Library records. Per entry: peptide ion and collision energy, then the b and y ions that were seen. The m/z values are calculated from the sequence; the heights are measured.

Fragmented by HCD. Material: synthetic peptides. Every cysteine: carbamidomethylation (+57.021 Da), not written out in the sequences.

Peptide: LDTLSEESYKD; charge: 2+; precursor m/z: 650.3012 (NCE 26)
134.04/0.01 y1
229.12/0.37 b2
262.14/0.15 y2
330.17/0.33 b3
425.20/0.03 y3
443.25/0.04 b4
485.72/0.01 y8(2+)
512.24/0.11 y4
530.28/0.03 b5
536.25/0.08 y9(2+)
583.78/0.01 b10(2+)
659.32/0.01 b6
770.32/0.18 y6
788.37/0.01 b7
857.35/1.00 y7
875.40/0.02 b8
970.44/0.31 y8
1038.46/0.01 b9
1071.48/0.52 y9
1186.51/0.26 y10

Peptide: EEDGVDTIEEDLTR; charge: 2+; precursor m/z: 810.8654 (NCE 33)
175.12/0.14 y1
259.09/0.09 b2
276.17/0.07 y2
374.12/0.04 b3
389.25/0.22 y3
431.14/0.06 b4
438.23/0.01 y7(2+)
504.28/0.15 y4
530.21/0.03 b5
633.32/0.23 y5
645.24/0.01 b6
746.28/0.01 b7
762.36/0.57 y6
875.45/0.32 y7
976.49/0.44 y8
1091.52/1.00 y9
1190.59/0.09 y10
1247.61/0.14 y11
1362.64/0.17 y12

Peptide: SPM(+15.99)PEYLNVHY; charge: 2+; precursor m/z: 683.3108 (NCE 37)
182.08/0.03 y1
185.09/0.17 b2
319.14/1.00 y2
332.13/0.10 b3
404.70/0.01 y6(2+)
418.21/0.11 y3
429.18/0.01 b4
469.22/0.01 y7(2+)
517.75/0.06 y8(2+)
532.25/0.13 y4
558.22/0.02 b5
591.27/0.01 y9(2+)
639.79/0.01 y10(2+)
645.34/0.09 y5
721.29/0.03 b6
808.40/0.10 y6
834.37/0.01 b7
937.44/0.04 y7
948.41/0.02 b8
1034.49/0.15 y8
1047.48/0.01 b9
1181.53/0.01 y9

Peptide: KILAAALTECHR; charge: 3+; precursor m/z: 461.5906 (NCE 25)
156.59/0.01 y2(2+)
175.12/0.12 y1
236.61/0.07 y3(2+)
242.19/0.09 b2
284.69/0.02 b6(2+)
301.13/0.07 y4(2+)
312.18/0.09 y2
341.24/0.01 b7(2+)
351.65/0.37 y5(2+)
355.27/0.04 b3
391.76/0.05 b8(2+)
408.20/0.20 y6(2+)
426.31/0.03 b4
443.71/0.10 y7(2+)
472.21/0.32 y3
479.23/0.21 y8(2+)
497.34/0.15 b5
514.75/0.32 y9(2+)
568.38/0.61 b6
571.29/1.00 y10(2+)
601.25/0.44 y4
604.83/0.02 b11(2+)
627.83/0.54 y11(2+)
681.47/0.20 b7
702.30/0.81 y5
782.51/0.04 b8
815.38/0.19 y6
886.42/0.08 y7
911.56/0.02 b9
957.46/0.05 y8
1028.49/0.05 y9

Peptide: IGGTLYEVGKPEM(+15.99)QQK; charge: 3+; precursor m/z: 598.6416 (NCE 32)
147.11/0.14 y1
171.11/0.27 b2
228.13/0.08 b3
275.17/0.06 y2
329.18/0.16 b4
388.68/0.04 y6(2+)
481.24/0.05 y8(2+)
530.78/0.10 y9(2+)
550.27/0.10 y4
595.30/0.10 y10(2+)
676.83/0.31 y11(2+)
733.37/0.23 y12(2+)
734.37/0.05 b7
776.36/0.55 y6
783.90/0.08 y13(2+)
812.41/0.21 y14(2+)
840.92/1.00 y15(2+)
904.46/0.07 y7
961.48/0.33 y8
1060.55/0.17 y9
1189.59/0.13 y10
1352.65/0.09 y11

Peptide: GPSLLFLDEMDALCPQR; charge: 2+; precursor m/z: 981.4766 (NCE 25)
175.12/0.08 y1
355.20/0.07 b4
400.23/0.29 y3
468.28/0.09 b5
560.26/0.27 y4
615.35/0.09 b6
673.35/0.07 y5
728.43/0.04 b7
744.38/0.09 y6
843.46/0.05 b8
859.41/0.11 y7
860.92/0.03 y14(2+)
952.97/1.00 y16(2+)
972.50/0.17 b9
990.45/0.10 y8
1103.54/0.06 b10
1119.49/0.08 y9
1218.57/0.04 b11
1234.52/0.30 y10
1289.61/0.04 b12
1347.60/0.28 y11
1402.69/0.07 b13
1494.67/0.33 y12
1562.72/0.07 b14
1607.76/0.11 y13

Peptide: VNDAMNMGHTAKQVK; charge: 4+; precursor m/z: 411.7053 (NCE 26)
147.11/0.16 y1
214.12/0.14 b2
246.18/0.06 y2
329.15/0.26 b3
333.85/0.02 y9(3+)
374.24/0.03 y3
400.18/0.33 b4
406.24/0.09 y7(2+)
415.55/0.03 y11(3+)
434.75/0.57 y8(2+)
477.57/0.08 y13(3+)
500.27/0.52 y9(2+)
515.58/0.07 y14(3+)
531.22/0.03 b5
557.30/1.00 y10(2+)
573.37/0.07 y5
622.82/0.52 y11(2+)
645.27/0.04 b6
658.33/0.32 y12(2+)
674.42/0.19 y6
715.85/0.11 y13(2+)
868.50/0.04 y8

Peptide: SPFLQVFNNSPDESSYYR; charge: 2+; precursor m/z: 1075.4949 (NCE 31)
175.12/0.20 y1
185.09/0.28 b2
332.16/0.94 b3
338.18/0.38 y2
445.24/0.35 b4
501.25/0.11 y3
573.30/0.44 b5
588.28/0.11 y4
672.37/0.22 b6
675.31/0.26 y5
804.35/0.53 y6
819.44/0.04 b7
919.38/0.04 y7
933.48/0.05 b8
1016.43/0.64 y8
1103.46/0.46 y9
1217.51/0.34 y10
1331.55/0.52 y11
1478.62/1.00 y12
1577.69/0.47 y13
1705.75/0.23 y14
1818.83/0.06 y15
1965.90/0.03 y16